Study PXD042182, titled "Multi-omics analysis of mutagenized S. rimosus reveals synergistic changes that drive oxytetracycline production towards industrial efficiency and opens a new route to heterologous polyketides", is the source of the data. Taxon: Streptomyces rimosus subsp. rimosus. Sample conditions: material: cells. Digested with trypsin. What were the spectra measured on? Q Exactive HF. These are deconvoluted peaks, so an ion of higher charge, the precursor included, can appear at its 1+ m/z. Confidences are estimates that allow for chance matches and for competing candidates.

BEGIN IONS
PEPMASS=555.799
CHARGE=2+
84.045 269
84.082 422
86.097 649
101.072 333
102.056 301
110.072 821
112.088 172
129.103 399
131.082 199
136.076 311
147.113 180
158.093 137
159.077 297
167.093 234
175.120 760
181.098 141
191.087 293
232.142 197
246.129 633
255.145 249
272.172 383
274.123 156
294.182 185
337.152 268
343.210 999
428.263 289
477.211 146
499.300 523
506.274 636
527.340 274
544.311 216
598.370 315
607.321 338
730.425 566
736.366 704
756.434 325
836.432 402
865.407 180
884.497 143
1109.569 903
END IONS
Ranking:
* EPQGTVAGVPR (99%)
Theoretical neutral mass: 1109.5829 Da; Matched intensity: 30%
Fragment matches: y1 175.120, y2 272.172, y4 428.263, y5 499.300, y6 598.370, y8 756.434, y9 884.497, y1-NH3 158.093, y2-NH3 255.145, b3-H2O 337.152, a1 102.056, immonium E-H2O 84.045, immonium Q 101.072, immonium R-NH3 112.088